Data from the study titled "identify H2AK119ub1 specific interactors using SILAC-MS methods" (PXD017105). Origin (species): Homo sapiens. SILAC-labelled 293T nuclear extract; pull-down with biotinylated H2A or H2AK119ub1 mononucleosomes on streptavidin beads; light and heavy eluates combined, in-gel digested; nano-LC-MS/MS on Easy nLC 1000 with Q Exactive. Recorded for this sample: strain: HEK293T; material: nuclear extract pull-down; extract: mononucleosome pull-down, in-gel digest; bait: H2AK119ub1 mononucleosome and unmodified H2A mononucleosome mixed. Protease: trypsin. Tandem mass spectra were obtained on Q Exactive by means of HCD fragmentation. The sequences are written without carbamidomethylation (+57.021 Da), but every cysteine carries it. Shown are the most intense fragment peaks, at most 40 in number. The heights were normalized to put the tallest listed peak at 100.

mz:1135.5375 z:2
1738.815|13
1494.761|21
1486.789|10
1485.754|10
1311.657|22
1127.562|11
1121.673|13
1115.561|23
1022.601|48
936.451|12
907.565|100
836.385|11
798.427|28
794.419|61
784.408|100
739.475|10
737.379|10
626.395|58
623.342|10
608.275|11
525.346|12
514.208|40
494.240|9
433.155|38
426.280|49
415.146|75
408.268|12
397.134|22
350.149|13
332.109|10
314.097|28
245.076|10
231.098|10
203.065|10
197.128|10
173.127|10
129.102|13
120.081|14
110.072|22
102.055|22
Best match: DSETVDEDEEVDPALTVGTIK(+8), 0.99
Mods: a heavy SILAC label on K21
Error: +1.2 ppm
Matched intensity: 57%
Cleavages seen: 12 of 20
Protein match: Protein RRP5 homolog (PDCD11, Q14690)
Residues: 1009-1029
Protein's organism: Homo sapiens
Precursor neutral mass: 2269.060 Da
Order not fixed by the main ion series: D1-S2, D6-E7, D8-E10, P13-A14, G18-K21
Identified fragments:
102.055  imm(E)
203.065  b2
231.098  ET internal
245.076  DE internal
314.097  b3-H2O
332.109  b3
408.268  y4-H2O
415.146  b4-H2O
426.280  y4
433.155  b4
514.208  b5-H2O
525.346  y5
626.395  y6
739.475  y7
907.565  y9
1022.601  y10
1121.673  y11
1494.761  y14
1738.815  y16